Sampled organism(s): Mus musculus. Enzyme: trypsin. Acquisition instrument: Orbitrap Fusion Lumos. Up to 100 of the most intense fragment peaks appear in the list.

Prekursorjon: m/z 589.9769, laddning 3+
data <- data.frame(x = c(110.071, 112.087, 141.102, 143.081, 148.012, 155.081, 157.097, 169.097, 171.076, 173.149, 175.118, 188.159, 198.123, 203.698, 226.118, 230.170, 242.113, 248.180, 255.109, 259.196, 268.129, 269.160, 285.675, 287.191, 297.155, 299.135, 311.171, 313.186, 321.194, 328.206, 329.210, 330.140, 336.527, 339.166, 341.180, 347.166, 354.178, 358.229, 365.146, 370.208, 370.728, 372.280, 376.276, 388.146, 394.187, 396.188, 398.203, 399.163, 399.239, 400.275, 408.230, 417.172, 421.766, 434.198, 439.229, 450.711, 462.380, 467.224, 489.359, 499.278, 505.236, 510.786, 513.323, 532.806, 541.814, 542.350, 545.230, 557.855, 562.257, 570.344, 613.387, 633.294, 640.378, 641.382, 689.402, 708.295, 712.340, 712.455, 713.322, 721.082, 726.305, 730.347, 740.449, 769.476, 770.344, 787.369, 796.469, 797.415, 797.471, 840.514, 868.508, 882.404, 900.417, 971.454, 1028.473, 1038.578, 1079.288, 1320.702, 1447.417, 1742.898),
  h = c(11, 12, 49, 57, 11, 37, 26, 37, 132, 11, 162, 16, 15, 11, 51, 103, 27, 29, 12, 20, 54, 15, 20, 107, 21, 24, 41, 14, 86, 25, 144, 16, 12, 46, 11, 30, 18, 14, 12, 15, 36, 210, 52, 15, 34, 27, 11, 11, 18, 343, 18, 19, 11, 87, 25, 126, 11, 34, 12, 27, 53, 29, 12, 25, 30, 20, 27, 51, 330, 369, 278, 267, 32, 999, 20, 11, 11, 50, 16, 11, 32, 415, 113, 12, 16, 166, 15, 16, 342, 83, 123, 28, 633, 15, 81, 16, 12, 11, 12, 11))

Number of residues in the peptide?
A total of 18 residues.

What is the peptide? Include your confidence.
1. (tmt)-GIP(ox)GAVGAP(ox)GPAGASGDR (good)

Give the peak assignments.
175.118 (y1 +R), 347.166 (y3 +GD), 434.198 (y4 +S), 505.236 (y5 +A), 562.257 (y6 +G), 633.294 (y7 +A), 730.347 (y8 +P), 787.369 (y9 +G), 394.187 (y9++), 900.417 (y10 +P(ox)), 450.711 (y10++), 971.454 (y11 +A), 1028.473 (y12 +G), 287.191 (b1 +(tmt)-G), 400.275 (b2 +I), 513.323 (b3 +P(ox)), 570.344 (b4 +G), 641.382 (b5 +A), 740.449 (b6 +V), 797.471 (b7 +G), 868.508 (b8 +A), 1038.578 (b10 +P(ox)G), 330.140 (y3-NH3), 417.172 (y4-NH3), 545.230 (y6-NH3), 712.340 (y8-H2O), 713.322 (y8-NH3), 770.344 (y9-NH3), 882.404 (y10-H2O), 259.196 (a1), 372.280 (a2), 542.350 (a4), 613.387 (a5), 712.455 (a6), 769.476 (a7), 840.514 (a8), 141.102 (PA-CO internal), 143.081 (P(ox)G-CO internal), 155.081 (GP internal), 157.097 (VG internal), 169.097 (PA internal), 171.076 (P(ox)G internal), 226.118 (GPA internal), 242.113 (P(ox)GA internal), 268.129 (P(ox)GP internal), 297.155 (PAGA internal), 299.135 (GAP(ox)G internal), 339.166 (AP(ox)GP internal), 341.180 (P(ox)GAV internal), 396.188 (P(ox)GPAG internal), 398.203 (P(ox)GAVG internal), 467.224 (P(ox)GPAGA internal), 112.087 (immonium R-NH3), 230.170 (whole tag)

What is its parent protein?
Collagen alpha-2(I) chain (Col1a2, Q01149), residues 682 to 699.

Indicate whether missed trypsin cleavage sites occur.
None present.